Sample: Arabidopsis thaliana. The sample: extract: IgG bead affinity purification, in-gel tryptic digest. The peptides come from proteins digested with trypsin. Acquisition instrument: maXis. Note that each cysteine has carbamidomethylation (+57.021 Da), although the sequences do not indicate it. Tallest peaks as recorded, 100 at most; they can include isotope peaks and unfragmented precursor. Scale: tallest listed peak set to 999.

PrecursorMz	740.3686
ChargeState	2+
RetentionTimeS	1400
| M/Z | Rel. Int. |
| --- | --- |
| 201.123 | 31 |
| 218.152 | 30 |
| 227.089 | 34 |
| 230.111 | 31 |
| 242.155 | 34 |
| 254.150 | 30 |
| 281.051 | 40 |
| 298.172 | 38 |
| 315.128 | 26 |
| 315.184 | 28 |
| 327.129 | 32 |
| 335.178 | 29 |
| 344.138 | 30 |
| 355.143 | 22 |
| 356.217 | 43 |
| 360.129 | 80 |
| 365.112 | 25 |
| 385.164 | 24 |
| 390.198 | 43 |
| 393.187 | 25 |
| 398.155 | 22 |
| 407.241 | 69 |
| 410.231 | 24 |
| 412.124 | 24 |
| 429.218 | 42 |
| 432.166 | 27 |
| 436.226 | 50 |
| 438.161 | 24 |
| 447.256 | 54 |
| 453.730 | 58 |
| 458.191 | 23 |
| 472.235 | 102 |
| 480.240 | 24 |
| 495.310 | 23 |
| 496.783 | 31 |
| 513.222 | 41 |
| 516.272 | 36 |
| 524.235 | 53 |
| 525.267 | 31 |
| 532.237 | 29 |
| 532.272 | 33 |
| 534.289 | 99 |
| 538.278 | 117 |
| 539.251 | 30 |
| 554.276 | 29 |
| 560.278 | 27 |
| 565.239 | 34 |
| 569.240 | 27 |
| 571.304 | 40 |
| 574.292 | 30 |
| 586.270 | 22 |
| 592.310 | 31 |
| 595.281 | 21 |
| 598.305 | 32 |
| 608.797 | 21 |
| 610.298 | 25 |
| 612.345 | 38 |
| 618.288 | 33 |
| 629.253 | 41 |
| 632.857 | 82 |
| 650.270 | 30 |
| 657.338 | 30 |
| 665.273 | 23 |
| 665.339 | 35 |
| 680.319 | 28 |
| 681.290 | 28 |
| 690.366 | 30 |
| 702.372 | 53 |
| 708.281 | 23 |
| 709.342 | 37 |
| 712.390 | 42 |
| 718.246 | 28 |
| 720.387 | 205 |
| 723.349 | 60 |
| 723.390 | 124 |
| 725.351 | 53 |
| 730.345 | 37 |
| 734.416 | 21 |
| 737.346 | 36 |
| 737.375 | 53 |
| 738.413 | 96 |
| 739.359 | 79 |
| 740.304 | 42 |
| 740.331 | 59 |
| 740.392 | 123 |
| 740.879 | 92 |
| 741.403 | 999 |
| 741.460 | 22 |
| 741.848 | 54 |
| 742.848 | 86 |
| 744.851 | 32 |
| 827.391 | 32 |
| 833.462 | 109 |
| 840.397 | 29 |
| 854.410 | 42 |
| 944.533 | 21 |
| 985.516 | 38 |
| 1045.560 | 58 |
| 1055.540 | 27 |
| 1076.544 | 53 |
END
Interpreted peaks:
218.152 y(2)
447.256 y(4)
534.289 y(5)
720.387 y(7)
833.462 y(8)
1076.544 y(10)
230.111 b(3)
201.123 y(2)-NH3
516.272 y(5)-H2O
702.372 y(7)-H2O
629.253 b(7)-H2O
Best match: SAASSDQLSVSTQAK
Confidence: 99%
Other candidates: n/a
Modified residues: none; Intensity explained: 14%; Cleavages seen: 7 of 14; Neutral mass: 1478.723 Da; Cleavage: one end was not made by the enzyme